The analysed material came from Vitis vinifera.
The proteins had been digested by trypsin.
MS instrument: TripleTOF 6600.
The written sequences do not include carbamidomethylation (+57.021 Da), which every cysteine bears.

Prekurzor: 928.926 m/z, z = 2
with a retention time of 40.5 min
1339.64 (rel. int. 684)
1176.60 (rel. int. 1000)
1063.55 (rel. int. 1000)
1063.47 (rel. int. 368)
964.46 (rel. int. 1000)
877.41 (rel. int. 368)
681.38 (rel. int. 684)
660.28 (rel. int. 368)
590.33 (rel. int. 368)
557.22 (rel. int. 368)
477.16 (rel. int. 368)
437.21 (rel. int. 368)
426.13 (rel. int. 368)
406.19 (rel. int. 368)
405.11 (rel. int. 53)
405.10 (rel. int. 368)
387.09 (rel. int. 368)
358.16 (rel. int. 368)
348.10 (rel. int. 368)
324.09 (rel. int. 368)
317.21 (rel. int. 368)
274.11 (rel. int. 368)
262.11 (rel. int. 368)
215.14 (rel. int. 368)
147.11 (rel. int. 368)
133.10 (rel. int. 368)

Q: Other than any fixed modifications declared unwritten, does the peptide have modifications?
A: Negative.

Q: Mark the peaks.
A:
- 147.11: y1
- 215.14: a2
- 317.21: y3
- 358.16: b3
- 387.09: internal EDC-H2O
- 405.10: internal EDC
- 590.33: y5
- 877.41: y8
- 964.46: y9
- 1063.47: y10
- 1176.60: y11
- 1339.64: y12

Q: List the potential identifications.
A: IEDCYIVSGDDCIAVK - 0.99